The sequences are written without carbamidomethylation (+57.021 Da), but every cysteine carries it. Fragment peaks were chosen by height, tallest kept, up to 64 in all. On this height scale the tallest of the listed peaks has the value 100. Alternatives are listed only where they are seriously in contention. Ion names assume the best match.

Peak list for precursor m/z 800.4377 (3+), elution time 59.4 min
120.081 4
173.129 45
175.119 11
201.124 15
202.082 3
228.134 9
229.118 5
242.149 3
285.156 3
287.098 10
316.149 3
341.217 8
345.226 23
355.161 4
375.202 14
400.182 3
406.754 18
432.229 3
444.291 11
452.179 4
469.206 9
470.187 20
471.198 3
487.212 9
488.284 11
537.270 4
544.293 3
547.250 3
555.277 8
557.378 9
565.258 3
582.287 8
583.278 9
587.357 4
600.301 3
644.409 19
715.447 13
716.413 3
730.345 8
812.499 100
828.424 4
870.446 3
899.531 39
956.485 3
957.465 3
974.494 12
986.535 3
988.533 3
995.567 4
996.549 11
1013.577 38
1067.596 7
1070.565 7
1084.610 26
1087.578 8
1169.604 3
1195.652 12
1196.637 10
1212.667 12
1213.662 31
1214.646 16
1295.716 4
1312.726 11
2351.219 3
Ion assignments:
ion	m/z
y1+	175.119
y3+	345.226
y4+	444.291
y5+	557.378
y6+	644.409
y7+	715.447
y8+	812.499
y8++	406.754
y9+	899.531
y10+	1013.577
y11+	1084.610
y12+	1213.662
y13+	1312.726
b2+	201.124
b3+	316.149
b5+	487.212
b6+	600.301
b9+	974.494
b10+	1087.578
y10-H2O+	995.567
y10-NH3+	996.549
y11-NH3+	1067.596
y12-H2O+	1195.652
y12-NH3+	1196.637
b5-H2O+	469.206
b5-NH3+	470.187
b6-H2O+	582.287
b6-NH3+	583.278
b7-NH3+	730.345
b8-H2O+	828.424
b9-H2O+	956.485
b9-NH3+	957.465
a2+	173.129
int. NS	202.082
int. VQ	228.134
int. ID	229.118
int. QL	242.149
int. NGI	285.156
int. DNG	287.098
int. VQL	341.217
int. FVQ	375.202
int. IDNG	400.182
int. IFVQ	488.284
imm. F	120.081
Possible peptides:
1) SIDNGIFVQLVQ(deam)ANSPASLVGLR (firm, 98%)
Modified residues: deamidation on Q12
Molecular formula: C106H175N29O34
Monoisotopic mass: 2398.2856 Da
Explained intensity: 87%
Bond coverage: 17 of 22
Protein match: Syntenin-1 (SDCBP, O00560)
Species: Homo sapiens

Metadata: Sample from Homo sapiens. The digestion used trypsin. Method used for fragmentation: HCD.